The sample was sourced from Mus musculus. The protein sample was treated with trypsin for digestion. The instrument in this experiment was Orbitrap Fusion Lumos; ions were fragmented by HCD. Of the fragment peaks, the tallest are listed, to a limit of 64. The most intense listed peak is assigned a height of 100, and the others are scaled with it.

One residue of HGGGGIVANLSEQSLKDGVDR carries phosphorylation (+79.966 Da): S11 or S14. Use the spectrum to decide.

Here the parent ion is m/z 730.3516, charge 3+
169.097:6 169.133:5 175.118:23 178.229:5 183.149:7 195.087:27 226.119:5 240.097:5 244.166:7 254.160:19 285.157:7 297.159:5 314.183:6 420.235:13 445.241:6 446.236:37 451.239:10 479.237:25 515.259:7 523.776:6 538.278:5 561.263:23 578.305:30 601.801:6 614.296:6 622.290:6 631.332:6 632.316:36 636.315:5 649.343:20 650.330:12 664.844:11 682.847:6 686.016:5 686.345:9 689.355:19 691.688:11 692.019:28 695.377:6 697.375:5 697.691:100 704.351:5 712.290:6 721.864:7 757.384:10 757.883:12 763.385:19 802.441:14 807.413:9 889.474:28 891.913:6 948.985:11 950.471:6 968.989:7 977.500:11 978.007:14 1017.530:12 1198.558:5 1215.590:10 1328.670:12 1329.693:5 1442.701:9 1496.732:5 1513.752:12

S11 carries the modification: HGGGGIVANLS[Phospho]EQSLKDGVDR. y8++ at 445.241, y8 at 889.474 and y9 at 1017.530: consistent with S11, not with S14.

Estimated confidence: high, 99%
Annotation: y1 175.118 | b2 195.087 | internal-VAN 285.157 | y8++ 445.241 | y4 446.236 | a6 451.239 | b6 479.237 | y5 561.263 | b7 578.305 | b13-H3PO4++ 601.801 | b8-H2O 631.332 | b8 649.343 | y12-H3PO4++ 664.844 | y6 689.355 | parent-H3PO4+++ 697.691 | y13-H3PO4++ 721.864 | y14-H3PO4++ 757.384 | y14-H3PO4++ isotope 757.883 | b9 763.385 | y7 802.441 | y8 889.474 | b18-H2O++ 891.913 | y19-H3PO4++ 948.985 | y20-H3PO4++ 977.500 | y20-H3PO4++ isotope 978.007 | y9 1017.530 | y11-H3PO4 1215.590 | y12-H3PO4 1328.670 | y14-H3PO4 1513.752